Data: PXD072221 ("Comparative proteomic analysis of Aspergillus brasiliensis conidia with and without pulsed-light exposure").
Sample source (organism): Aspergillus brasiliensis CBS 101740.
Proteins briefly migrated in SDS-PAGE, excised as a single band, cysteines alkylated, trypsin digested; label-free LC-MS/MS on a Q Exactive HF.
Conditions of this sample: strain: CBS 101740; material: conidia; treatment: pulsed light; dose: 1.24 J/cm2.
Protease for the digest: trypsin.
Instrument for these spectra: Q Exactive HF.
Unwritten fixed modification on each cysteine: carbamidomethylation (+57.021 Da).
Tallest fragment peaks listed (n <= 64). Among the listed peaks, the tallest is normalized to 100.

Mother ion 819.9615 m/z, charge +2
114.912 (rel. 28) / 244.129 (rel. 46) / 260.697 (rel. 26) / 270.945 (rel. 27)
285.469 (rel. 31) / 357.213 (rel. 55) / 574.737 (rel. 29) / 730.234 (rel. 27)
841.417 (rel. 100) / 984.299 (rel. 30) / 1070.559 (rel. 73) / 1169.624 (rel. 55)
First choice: GSVLIVTKPDQTQPR
Confidence: 0.90
Competing matches: none in contention
Explained intensity: 63%
Bond coverage: 5 of 14
From protein: PhoD-like phosphatase domain-containing protein (ASPBRDRAFT_54107, A0A1L9UR14)
Organism: Aspergillus brasiliensis
What each peak is: 841.417 is y7, 1070.559 is y9, 1169.624 is y10, 244.129 is b3, 357.213 is b4